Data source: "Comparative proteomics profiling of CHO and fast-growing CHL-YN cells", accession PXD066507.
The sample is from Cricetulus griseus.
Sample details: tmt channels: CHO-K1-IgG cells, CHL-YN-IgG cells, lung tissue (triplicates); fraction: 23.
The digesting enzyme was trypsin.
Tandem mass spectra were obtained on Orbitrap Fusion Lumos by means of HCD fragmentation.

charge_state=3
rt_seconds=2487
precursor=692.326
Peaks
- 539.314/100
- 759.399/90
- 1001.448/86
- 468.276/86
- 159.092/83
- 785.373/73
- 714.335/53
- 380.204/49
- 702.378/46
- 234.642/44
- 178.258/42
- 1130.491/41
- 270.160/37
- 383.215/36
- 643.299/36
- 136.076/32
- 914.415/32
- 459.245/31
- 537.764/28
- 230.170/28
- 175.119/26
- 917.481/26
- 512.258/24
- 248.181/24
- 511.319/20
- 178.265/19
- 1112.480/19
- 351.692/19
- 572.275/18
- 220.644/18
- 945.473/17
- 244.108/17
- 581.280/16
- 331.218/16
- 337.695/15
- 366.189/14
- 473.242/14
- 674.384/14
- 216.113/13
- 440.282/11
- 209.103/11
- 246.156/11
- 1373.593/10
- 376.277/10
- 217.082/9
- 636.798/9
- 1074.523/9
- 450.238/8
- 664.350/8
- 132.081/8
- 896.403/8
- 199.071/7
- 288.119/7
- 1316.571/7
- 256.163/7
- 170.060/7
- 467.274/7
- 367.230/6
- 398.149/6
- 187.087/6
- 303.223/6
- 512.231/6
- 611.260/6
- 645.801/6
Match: (tmt)-THAYGWESEAAMEHAR, confident, 99%
PTMs: a TMT 6/10/11-plex tag on the N-terminus | Share of listed intensity explained: 86% | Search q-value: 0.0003 | Neutral mass: 2073.956 Da | Stretches of unproven order: none
Explained peaks: 539.314 [b3+] | 759.399 [b5+] | 1001.448 [y9+] | 468.276 [b2+] | 159.092 [imm W] | 785.373 [y7+] | 714.335 [y6+] | 380.204 [b5++] | 702.378 [b4+] | 234.642 [b2++] | 1130.491 [y10+] | 270.160 [b3++] | 383.215 [y3+] | 643.299 [y5+] | 136.076 [imm Y] | 914.415 [y8+] | 537.764 [b7++] | 230.170 [whole tag] | 175.119 [y1+] | 917.481 [a6+] | 512.258 [y4+] | 511.319 [a3+] | 1112.480 [y10-H2O+] | 351.692 [b4++] | 572.275 [b8-H2O++] | 945.473 [b6+] | 244.108 [internal GW] | 581.280 [b8++] | 331.218 [b1+] | 366.189 [y3-NH3+] | 473.242 [b6++] | 674.384 [a4+] | 216.113 [internal GW-CO] | 440.282 [a2+] | 209.103 [internal HA] | 246.156 [y2+] | 1373.593 [y12+] | 217.082 [internal ES] | 636.798 [b9-H2O++] | 1074.523 [b7+] | 896.403 [y8-H2O+] | 199.071 [internal ES-H2O] | 288.119 [internal SEA] | 1316.571 [y11+] | 398.149 [internal MEH] | 303.223 [a1+] | 645.801 [b9++]